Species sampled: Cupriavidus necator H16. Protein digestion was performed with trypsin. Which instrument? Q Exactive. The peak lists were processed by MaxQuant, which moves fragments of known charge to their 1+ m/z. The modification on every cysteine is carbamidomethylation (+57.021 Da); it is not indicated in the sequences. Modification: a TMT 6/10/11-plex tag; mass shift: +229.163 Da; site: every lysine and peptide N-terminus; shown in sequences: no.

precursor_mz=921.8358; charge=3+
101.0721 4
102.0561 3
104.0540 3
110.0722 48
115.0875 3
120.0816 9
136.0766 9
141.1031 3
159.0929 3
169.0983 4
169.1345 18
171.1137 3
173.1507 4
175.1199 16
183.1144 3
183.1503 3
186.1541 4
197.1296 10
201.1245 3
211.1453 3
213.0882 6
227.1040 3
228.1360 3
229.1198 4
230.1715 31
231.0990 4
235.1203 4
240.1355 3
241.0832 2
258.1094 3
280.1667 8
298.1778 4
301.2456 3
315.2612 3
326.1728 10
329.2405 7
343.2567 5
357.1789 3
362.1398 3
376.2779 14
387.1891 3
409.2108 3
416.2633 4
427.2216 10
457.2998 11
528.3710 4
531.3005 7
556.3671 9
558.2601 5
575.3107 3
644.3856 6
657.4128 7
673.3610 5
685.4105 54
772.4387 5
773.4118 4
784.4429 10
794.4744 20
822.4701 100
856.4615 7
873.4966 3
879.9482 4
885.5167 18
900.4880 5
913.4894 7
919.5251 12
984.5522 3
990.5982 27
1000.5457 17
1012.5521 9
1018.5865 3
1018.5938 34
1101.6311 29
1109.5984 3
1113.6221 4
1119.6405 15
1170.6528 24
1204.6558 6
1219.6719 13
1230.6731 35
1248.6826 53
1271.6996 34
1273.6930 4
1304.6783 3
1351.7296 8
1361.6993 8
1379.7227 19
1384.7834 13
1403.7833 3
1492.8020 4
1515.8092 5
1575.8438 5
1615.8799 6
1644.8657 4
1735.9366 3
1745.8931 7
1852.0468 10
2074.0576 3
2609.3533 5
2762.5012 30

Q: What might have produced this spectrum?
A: VQVEHPVTEMITGIDIVQEQIR [0.99]

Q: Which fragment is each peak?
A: 175.1199 = y1, 416.2633 = y3, 673.3610 = y5, 772.4387 = y6, 885.5167 = y7, 1000.5457 = y8, 1113.6221 = y9, 1170.6528 = y10, 1271.6996 = y11, 1384.7834 = y12, 1644.8657 = y14, 329.2405 = b1, 457.2998 = b2, 556.3671 = b3, 685.4105 = b4, 822.4701 = b5, 919.5251 = b6, 1018.5865 = b7, 1119.6405 = b8, 1248.6826 = b9, 1379.7227 = b10, 1492.8020 = b11, 1101.6311 = b8-H2O, 1230.6731 = b9-H2O, 1575.8438 = b12-H2O, 301.2456 = a1, 528.3710 = a3, 657.4128 = a4, 794.4744 = a5, 990.5982 = a7, 1351.7296 = a10, 169.1345 = internal PV-CO, 171.1137 = internal GI, 183.1144 = internal VT-H2O, 197.1296 = internal PV, 201.1245 = internal VT, 213.0882 = internal TE-H2O, 228.1360 = internal QV, 229.1198 = internal VE, 231.0990 = internal TE, 235.1203 = internal HP, 258.1094 = internal QE, 280.1667 = internal PVT-H2O, 298.1778 = internal PVT, 357.1789 = internal QVE, 362.1398 = internal TEM, 387.1891 = internal TGID, 427.2216 = internal PVTE, 558.2601 = internal PVTEM, 101.0721 = imm(Q), 102.0561 = imm(E), 104.0540 = imm(M), 110.0722 = imm(H), 230.1715 = intact tag

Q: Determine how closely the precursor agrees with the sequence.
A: Taking 921.8353 as the calculated m/z, the error equals +0.6 ppm.